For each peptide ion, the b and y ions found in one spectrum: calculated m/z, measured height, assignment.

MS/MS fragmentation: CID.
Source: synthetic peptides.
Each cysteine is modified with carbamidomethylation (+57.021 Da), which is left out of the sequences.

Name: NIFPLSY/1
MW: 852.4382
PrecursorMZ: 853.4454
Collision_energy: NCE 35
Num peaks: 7
269.113 30 y2
375.203 20 b3
472.255 30 b4
479.250 999 y4
585.340 230 b5
626.318 360 y5
672.372 549 b6

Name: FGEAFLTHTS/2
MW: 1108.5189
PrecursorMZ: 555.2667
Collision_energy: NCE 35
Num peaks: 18
205.097 240 b2
207.098 100 y2
334.140 410 b3
344.156 290 y3
353.182 70 y6++
405.177 579 b4
445.204 629 y4
452.222 60 b8++
453.222 230 y8++
481.733 70 y9++
502.745 749 b9++
665.329 509 b6
705.357 999 y6
766.377 380 b7
776.394 709 y7
903.436 290 b8
905.436 260 y8
962.458 160 y9

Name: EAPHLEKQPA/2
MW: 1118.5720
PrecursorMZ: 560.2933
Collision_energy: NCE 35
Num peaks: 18
187.108 420 y2
286.656 10 y5++
298.140 20 b3
339.166 20 b6++
411.727 20 y7++
435.199 90 b4
443.261 20 y4
460.253 999 y8++
467.243 20 b8++
495.772 90 y9++
515.769 90 b9++
548.283 180 b5
677.325 30 b6
685.388 60 y6
805.420 50 b7
822.447 20 y7
919.500 50 y8
933.479 400 b8

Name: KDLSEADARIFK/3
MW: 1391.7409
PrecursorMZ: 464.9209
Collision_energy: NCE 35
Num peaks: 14
147.113 10 y1
294.181 10 y2
317.705 999 y5++
410.737 90 y7++
493.749 10 b9++
518.775 70 y9++
550.291 20 b10++
573.288 20 b5
575.317 160 y10++
623.825 120 b11++
632.830 589 y11++
634.404 100 y5
749.430 10 y6
759.352 220 b7